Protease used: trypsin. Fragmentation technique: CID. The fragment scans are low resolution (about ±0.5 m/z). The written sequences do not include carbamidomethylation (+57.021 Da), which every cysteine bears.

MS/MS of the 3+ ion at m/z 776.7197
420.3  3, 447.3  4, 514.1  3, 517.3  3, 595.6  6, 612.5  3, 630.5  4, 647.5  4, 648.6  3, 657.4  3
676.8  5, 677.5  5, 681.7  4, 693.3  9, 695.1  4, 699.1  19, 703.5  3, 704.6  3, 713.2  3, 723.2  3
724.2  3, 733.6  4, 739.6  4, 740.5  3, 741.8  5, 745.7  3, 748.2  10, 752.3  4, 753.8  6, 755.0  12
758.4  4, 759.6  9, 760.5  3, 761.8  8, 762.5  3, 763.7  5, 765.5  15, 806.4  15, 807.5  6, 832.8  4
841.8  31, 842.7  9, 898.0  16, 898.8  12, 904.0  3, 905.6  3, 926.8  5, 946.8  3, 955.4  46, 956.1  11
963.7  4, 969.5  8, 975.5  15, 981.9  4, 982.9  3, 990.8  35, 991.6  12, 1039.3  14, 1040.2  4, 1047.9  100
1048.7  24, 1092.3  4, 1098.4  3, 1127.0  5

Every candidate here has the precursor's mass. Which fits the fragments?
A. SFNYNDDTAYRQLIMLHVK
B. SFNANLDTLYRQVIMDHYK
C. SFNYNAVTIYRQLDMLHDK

SFNANLDTLYRQVIMDHYK (B). b and y ions matched to peaks: 5 for A, 18 for B and 3 for C.

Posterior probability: 99%
Peak identities: b4 = 420.3, y3 = 447.3, y5 = 693.3, y17^3 = 699.1, y11^2 = 733.6, y6 = 806.4, y6+i = 807.5, y13^2 = 841.8, y14^2 = 898.0, y7 = 905.6, y15^2 = 955.4, y16^2 = 990.8, y17^2 = 1047.9